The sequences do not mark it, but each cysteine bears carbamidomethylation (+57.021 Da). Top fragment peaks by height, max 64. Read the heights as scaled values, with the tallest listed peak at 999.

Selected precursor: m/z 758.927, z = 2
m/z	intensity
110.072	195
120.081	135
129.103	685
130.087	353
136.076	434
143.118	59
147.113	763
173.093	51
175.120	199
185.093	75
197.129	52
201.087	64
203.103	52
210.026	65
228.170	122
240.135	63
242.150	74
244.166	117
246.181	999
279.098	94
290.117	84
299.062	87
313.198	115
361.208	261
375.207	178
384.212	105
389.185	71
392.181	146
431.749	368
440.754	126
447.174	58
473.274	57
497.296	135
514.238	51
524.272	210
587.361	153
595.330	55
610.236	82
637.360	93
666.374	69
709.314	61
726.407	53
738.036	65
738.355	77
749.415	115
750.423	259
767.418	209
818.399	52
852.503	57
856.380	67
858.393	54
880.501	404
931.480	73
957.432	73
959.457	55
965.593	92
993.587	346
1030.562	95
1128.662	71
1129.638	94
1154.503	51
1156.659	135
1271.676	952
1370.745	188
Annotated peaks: y1 at 147.113; y2 at 246.181; y3 at 361.208; y4 at 524.272; y5 at 637.360; b3 at 313.198; b6 at 595.330; b7 at 666.374; b8 at 767.418; b8²⁺ at 384.212; b9 at 880.501; b9²⁺ at 440.754; b10 at 993.587; b10²⁺ at 497.296; b11 at 1156.659; b12 at 1271.676; b13 at 1370.745; y1-H2O at 129.103; y1-NH3 at 130.087; y2-H2O at 228.170; b8-H2O²⁺ at 375.207; b9-H2O²⁺ at 431.749; a9 at 852.503; a10 at 965.593; internal-AT at 173.093; internal-VP at 197.129; internal-YD at 279.098; internal-LYD at 392.181; immonium Y at 136.076
Match: RGVPANATLLYDVK, probability 99%
Chemical formula: C68H113N19O20
Calculated monoisotopic mass: 1515.8409 Da
Explained intensity: 72%
Cleavages seen: 9 of 13
Protein match: peptidylprolyl isomerase (Esi_0059_0047, D8LQ53)
Residues: 329-342
Measured neutral mass: 1515.839 Da
Stretches of unproven order: R1-V3, P4-N6

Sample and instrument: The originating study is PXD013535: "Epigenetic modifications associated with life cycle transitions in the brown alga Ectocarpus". The sample was sourced from Ectocarpus siliculosus. The study surveys histone post-translational modifications in the brown alga Ectocarpus by mass spectrometry of gel-purified histones. It combines this census with ChIP-seq and RNA-seq of sporophyte and gametophyte generations to relate histone marks to generation-biased gene expression. The deposited runs are identification runs. Peptides were generated by digestion with trypsin. Fragmentation: HCD; instrument: Q Exactive HF-X.